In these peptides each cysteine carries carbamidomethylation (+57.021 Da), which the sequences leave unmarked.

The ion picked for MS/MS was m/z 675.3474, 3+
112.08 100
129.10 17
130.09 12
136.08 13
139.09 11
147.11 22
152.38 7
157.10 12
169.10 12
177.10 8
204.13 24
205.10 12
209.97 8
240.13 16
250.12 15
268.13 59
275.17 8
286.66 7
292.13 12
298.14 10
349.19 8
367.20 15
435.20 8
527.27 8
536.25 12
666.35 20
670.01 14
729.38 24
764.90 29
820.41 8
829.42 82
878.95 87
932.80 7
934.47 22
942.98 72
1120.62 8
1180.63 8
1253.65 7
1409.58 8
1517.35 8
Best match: (+42.01)-PQVEASSPRLNPAVTCAGK (0.99)
Modifications: acetylation on the N-terminus
Molecular formula: C85H142N26O29S
Mass error: +2.3 ppm
Matched intensity: 77%
Backbone bonds with an ion: 10 of 18
From protein: Serine/threonine-protein kinase Nek9 (NEK9, Q8TD19)
Protein positions: 863-881
Observed mass: 2023.020 Da
Fragment matches:
* 112.08 = a1
* 129.10 = y1-H2O
* 130.09 = y1-NH3
* 147.11 = y1
* 169.10 = internal PA
* 204.13 = y2
* 240.13 = a2
* 250.12 = b2-H2O
* 268.13 = b2
* 275.17 = y3
* 349.19 = b3-H2O
* 367.20 = b3
* 435.20 = y4
* 536.25 = y5
* 729.38 = y14++
* 764.90 = y15++
* 820.41 = y16-H2O++
* 829.42 = y16++
* 878.95 = y17++
* 934.47 = y18-NH3++
* 942.98 = y18++

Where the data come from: The sample was taken from Homo sapiens. Cleaved with trypsin. Fragment ions were generated by HCD.